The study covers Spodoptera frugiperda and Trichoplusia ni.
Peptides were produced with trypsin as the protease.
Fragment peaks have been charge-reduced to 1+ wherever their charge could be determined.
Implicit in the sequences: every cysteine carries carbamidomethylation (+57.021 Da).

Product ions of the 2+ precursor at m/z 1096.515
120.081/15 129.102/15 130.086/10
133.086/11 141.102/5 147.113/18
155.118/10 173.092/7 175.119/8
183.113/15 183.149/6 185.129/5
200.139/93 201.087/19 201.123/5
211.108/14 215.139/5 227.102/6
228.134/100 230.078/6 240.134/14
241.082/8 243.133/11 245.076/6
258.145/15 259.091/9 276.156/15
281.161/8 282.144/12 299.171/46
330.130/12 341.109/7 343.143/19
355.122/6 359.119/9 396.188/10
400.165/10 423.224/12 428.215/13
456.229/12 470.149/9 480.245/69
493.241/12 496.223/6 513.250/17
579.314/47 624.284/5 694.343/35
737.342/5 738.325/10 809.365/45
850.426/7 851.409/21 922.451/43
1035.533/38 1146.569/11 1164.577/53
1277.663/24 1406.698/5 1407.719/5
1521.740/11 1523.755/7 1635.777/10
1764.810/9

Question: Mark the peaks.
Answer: 147.113 -> y_1; 276.156 -> y_2; 423.224 -> y_3; 480.245 -> y_4; 579.314 -> y_5; 694.343 -> y_6; 809.365 -> y_7; 922.451 -> y_8; 1035.533 -> y_9; 1164.577 -> y_10; 1277.663 -> y_11; 1406.698 -> y_12; 1521.740 -> y_13; 1635.777 -> y_14; 1764.810 -> y_15; 228.134 -> b_2; 299.171 -> b_3; 428.215 -> b_4; 129.102 -> y_1-H2O; 130.086 -> y_1-NH3; 258.145 -> y_2-H2O; 1146.569 -> y_10-H2O; 211.108 -> b_2-NH3; 281.161 -> b_3-H2O; 282.144 -> b_3-NH3; 200.139 -> a_2; 173.092 -> AE-CO internal; 185.129 -> LA internal; 201.087 -> AE internal; 215.139 -> EI-CO internal; 230.078 -> ND internal; 241.082 -> EE-H2O internal; 243.133 -> EI internal; 245.076 -> DE internal; 259.091 -> EE internal; 330.130 -> AEE internal; 341.109 -> END-H2O internal; 359.119 -> END internal; 120.081 -> imm. F

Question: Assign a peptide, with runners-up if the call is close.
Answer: NLAEENDEIELLDDVGFEK
Assignment confidence: 0.99

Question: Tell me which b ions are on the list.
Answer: b2, b3 and b4.

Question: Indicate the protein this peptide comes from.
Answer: RNA helicase (LOC118279627, A0A9R0ES22, Spodoptera frugiperda), residues 1489 to 1507.

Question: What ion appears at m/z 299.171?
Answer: m/z 299.171 is identified as b_3, representing the first 3 residues (NLA), charge 1+.